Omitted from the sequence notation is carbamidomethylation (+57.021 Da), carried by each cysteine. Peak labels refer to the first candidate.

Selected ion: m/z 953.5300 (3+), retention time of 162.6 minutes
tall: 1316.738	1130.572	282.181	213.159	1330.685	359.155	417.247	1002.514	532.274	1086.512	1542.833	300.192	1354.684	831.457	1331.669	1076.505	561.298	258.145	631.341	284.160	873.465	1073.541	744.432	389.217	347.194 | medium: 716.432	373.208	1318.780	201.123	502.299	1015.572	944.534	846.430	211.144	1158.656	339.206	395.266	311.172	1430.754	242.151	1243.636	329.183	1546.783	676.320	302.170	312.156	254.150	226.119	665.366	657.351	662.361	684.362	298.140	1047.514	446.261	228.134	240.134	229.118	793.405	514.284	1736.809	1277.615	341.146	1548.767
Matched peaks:
- y4, 417.247
- y5 +D, 532.274
- y6 +V, 631.341
- y7 +I, 744.432
- y8 +E, 873.465
- y9 +E, 1002.514
- y10 +A, 1073.541
- y11 +G, 1130.572
- y12 +I, 1243.636
- y13 +S, 1330.685
- y15 +LV, 1542.833
- b2 +[Acetyl]-KA, 242.151
- b12, 1316.738
- int(SIG-H2O), 240.134
- int(SIG), 258.145
- int(LVS-H2O), 282.181
- int(LVS), 300.192
- int(SIGA), 329.183
Ranking:
  [Acetyl]-KALDYIASKGVKLVSIGAEEIVDGNVK [high, 90%]
Modifications: acetylation on the N-terminus
Chemical formula: C128H216N32O41
Calculated mass: 2857.5801 Da
Backbone bonds with an ion: 12 of 26
From protein: Alpha-actinin-2 (ACTN2, P35609)
Protein positions: 102-128
Organism: Homo sapiens
Neutral mass: 2857.568 Da
Order not fixed by the main ion series: K1-A2, L3-K12, L13-V14, G24-K27
Probable co-eluting peptide: KDDPVTNLNNAFEVAEK (2+, m/z 952.47): y3 347.194, b3 359.155, y4 446.261, y7 793.405

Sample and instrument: Source species: Homo sapiens. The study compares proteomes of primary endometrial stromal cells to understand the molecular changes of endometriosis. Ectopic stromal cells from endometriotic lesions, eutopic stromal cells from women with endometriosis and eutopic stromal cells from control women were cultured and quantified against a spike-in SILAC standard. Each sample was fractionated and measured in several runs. The sample: material: eutopic endometrial stromal cells; method: SILAC spike-in standard, Q Exactive LC-MS/MS. Peptides were fragmented with HCD.